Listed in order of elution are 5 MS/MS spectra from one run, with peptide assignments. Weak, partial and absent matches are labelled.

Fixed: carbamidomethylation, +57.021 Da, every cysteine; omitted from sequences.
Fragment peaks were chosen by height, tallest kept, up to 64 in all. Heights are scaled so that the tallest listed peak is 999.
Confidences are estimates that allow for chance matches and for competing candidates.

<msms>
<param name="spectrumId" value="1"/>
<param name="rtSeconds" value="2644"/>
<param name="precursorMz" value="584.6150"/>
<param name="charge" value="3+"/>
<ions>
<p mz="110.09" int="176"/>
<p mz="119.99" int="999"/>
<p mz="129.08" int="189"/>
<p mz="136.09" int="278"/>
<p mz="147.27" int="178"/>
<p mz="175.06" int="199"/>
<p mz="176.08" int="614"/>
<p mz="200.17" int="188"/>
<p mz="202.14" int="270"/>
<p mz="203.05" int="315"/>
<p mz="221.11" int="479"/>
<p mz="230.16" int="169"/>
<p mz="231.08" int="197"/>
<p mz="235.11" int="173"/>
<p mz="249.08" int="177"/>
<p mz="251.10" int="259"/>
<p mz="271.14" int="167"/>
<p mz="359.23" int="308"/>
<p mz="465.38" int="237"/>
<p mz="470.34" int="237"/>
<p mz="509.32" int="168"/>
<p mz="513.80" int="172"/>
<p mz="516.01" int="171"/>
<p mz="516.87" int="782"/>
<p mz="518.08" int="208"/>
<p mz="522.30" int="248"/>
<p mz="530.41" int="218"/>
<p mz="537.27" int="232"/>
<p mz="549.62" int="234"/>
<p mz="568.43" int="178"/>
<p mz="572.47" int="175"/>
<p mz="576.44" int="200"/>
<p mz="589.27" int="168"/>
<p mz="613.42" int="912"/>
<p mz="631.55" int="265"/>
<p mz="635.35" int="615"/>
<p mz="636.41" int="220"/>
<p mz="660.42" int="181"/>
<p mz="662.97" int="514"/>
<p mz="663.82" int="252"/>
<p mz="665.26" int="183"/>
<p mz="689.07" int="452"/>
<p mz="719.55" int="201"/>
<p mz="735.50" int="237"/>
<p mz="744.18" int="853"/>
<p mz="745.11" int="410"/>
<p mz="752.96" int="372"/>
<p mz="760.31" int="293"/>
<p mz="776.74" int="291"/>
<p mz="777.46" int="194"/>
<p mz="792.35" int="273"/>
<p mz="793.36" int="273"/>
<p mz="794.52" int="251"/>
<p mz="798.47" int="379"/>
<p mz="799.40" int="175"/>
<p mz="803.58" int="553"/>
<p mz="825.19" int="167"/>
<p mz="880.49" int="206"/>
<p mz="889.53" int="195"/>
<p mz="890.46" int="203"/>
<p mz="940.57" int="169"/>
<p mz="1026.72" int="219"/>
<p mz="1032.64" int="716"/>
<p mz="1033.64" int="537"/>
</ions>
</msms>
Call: no reliable match
Observed mass: 1750.823 Da

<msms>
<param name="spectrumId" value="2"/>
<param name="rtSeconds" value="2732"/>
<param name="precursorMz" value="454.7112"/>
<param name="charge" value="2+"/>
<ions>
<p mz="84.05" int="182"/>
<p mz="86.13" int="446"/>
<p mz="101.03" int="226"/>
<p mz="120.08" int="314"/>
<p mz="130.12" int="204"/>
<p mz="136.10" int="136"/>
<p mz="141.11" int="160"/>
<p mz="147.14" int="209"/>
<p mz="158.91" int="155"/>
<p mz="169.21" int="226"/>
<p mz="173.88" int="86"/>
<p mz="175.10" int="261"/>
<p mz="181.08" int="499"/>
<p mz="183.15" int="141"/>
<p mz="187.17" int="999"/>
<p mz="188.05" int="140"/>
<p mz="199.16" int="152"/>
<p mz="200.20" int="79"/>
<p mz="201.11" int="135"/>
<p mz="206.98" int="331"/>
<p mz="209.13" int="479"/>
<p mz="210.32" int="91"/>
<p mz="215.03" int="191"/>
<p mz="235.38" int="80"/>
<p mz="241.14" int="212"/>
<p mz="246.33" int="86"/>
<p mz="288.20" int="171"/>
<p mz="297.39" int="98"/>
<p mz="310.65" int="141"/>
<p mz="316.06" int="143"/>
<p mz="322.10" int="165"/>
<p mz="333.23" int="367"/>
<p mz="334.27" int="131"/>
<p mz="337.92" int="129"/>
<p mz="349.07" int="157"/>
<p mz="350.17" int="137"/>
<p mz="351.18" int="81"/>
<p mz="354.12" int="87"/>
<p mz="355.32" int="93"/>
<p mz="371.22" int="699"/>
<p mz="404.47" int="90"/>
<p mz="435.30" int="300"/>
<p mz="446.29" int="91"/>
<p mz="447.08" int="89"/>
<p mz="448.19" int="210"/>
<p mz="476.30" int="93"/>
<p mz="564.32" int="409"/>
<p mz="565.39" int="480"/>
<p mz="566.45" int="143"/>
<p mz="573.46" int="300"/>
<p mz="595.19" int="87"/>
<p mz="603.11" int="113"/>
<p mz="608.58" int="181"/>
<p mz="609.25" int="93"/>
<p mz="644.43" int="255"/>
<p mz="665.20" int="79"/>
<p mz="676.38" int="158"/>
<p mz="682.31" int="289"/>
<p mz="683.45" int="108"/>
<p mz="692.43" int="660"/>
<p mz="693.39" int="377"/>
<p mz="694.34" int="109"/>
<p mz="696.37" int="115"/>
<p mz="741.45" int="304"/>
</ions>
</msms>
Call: unknown
Observed mass: 907.408 Da

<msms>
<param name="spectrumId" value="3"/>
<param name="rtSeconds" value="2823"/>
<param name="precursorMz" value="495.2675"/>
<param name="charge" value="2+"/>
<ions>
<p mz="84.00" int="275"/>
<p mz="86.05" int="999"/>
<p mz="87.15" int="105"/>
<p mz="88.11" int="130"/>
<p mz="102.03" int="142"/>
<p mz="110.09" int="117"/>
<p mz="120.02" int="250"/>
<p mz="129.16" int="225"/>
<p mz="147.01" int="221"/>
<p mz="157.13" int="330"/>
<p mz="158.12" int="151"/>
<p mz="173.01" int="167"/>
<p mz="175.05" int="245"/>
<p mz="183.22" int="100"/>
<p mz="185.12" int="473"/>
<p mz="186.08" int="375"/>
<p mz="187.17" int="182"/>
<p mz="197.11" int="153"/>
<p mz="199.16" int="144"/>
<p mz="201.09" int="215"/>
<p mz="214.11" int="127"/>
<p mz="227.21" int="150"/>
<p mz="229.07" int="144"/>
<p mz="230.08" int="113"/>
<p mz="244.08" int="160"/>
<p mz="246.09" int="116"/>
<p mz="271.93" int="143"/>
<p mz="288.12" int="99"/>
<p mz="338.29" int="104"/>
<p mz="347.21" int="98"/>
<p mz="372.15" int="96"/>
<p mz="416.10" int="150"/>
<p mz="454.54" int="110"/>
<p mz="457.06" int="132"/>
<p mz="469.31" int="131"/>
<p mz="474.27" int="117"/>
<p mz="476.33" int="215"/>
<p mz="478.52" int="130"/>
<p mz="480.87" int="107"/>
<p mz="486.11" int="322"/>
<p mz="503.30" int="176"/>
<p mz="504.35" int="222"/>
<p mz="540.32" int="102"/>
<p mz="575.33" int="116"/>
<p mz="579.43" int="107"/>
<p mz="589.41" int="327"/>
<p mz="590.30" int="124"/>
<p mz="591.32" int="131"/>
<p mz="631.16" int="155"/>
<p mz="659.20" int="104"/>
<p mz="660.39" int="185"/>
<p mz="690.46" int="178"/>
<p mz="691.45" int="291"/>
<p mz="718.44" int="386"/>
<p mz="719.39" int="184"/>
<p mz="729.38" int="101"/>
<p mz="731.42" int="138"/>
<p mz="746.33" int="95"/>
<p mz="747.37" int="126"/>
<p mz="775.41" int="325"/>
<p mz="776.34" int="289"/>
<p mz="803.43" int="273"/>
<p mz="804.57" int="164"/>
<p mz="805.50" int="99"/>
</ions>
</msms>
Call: KDLEESIR, uncertain, 45%; alternatively SRSRSPGSR, outside chance, 20%
The evidence is split between these peptides.
Observed mass: 988.520 Da
Ions assigned (first sequence):
m/z 86.05: imm(L/I)
m/z 157.13: y1-18
m/z 175.05: y1
m/z 504.35: y4
m/z 244.08: b2
m/z 288.12: y2
m/z 746.33: y6

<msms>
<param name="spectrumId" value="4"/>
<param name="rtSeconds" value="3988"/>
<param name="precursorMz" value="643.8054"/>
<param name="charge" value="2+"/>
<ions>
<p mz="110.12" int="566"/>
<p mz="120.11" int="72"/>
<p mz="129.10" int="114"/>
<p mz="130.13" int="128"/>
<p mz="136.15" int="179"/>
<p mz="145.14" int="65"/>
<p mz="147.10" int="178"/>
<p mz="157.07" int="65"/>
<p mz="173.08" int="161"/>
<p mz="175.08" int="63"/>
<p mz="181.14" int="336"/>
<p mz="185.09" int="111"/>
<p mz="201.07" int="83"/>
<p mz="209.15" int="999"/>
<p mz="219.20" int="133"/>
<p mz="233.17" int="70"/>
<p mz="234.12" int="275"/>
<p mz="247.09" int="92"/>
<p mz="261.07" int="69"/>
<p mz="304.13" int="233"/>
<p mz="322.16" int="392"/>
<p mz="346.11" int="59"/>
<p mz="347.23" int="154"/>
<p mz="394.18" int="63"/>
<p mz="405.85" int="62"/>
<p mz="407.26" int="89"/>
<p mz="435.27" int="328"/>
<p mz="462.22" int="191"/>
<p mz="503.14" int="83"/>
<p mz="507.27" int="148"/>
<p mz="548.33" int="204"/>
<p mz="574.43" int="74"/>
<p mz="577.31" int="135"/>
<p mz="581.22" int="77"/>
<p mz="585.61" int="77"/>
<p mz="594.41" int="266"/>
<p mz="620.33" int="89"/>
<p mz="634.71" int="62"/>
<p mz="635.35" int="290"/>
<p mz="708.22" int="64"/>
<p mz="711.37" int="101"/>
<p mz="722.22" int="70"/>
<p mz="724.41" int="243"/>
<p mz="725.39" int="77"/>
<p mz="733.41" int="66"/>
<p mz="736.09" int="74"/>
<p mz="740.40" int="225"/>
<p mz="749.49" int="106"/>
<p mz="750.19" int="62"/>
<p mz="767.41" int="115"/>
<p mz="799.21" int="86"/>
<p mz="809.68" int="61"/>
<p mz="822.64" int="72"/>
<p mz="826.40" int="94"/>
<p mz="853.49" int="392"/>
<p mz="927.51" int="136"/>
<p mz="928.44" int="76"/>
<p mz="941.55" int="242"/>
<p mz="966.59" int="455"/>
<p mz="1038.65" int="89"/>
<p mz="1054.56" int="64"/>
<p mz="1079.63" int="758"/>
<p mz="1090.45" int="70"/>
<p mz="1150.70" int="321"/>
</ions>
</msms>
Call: VPYCSVVCFR, probable, 90%
Cleavages seen: 7 of 9; Protein: Zinc finger HIT domain-containing protein 3 (ZNHIT3, Q15649); Location: 27-36; Observed mass: 1285.596 Da
Ions assigned:
m/z 322.16: y2
m/z 594.41: y9^2+
m/z 304.13: y2-18
m/z 136.15: imm(Y)
m/z 927.51: y7
m/z 767.41: y6
m/z 581.22: y4
m/z 928.44: y7 M+1
m/z 120.11: imm(F)
m/z 1090.45: y8
m/z 157.07: y1-18
m/z 175.08: y1
m/z 634.71: prec-18^2+

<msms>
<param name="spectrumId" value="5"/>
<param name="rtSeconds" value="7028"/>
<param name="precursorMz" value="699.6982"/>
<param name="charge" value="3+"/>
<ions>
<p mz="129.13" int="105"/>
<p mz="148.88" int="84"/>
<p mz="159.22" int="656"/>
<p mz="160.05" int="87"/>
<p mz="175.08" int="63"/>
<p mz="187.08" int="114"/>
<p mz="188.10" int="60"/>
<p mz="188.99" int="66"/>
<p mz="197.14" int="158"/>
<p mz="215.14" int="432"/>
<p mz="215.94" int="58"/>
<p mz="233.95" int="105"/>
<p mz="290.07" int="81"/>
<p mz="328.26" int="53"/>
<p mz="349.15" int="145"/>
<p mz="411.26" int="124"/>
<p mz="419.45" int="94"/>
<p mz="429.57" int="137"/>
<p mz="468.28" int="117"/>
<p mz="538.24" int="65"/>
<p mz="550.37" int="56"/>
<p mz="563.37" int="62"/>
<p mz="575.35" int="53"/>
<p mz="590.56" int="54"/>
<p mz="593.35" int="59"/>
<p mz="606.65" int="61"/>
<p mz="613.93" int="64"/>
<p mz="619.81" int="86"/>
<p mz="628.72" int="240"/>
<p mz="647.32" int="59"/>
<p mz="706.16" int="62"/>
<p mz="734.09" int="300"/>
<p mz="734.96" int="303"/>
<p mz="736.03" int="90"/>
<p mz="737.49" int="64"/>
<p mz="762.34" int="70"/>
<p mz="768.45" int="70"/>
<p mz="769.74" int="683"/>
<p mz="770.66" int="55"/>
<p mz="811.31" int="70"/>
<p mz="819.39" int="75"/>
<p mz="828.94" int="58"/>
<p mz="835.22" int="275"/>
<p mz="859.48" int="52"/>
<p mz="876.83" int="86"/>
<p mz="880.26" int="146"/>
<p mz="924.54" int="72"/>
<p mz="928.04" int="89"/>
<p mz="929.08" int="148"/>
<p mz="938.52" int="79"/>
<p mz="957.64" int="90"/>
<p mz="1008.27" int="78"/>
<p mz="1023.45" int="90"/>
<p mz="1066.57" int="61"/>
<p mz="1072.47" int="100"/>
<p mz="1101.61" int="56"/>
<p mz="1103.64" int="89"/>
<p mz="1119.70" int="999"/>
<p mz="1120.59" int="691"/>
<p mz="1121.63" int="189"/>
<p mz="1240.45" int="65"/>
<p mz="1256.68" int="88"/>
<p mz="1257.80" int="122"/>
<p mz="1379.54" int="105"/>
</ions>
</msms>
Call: ELWMAPLHPFLLQCVSR, probable, 95%
Cleavages seen: 9 of 16; Protein: RasGAP-activating-like protein 1 (RASAL1, O95294); Location: 521-537; Observed mass: 2096.073 Da
Ions assigned:
m/z 1119.70: y9
m/z 1120.59: y9 M+1
m/z 769.74: y13^2+
m/z 159.22: imm(W)
m/z 215.14: a2
m/z 734.09: y12^2+
m/z 835.22: y14^2+
m/z 628.72: y10^2+
m/z 411.26: b3-18
m/z 928.04: y15^2+
m/z 1256.68: y10
m/z 619.81: y10-18^2+
m/z 762.34: y6
m/z 538.24: b9^2+
m/z 175.08: y1
m/z 1101.61: y9-18

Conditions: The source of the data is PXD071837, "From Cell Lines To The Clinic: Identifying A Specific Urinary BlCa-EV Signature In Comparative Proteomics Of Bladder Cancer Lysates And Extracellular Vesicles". Sample: Homo sapiens. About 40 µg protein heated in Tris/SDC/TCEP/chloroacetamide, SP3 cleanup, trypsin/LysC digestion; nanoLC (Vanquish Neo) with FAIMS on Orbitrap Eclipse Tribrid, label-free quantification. Proteins were digested with trypsin. Which instrument and fragmentation? Orbitrap Eclipse and HCD. Fragments were measured at unit resolution, so match them within 0.5 m/z.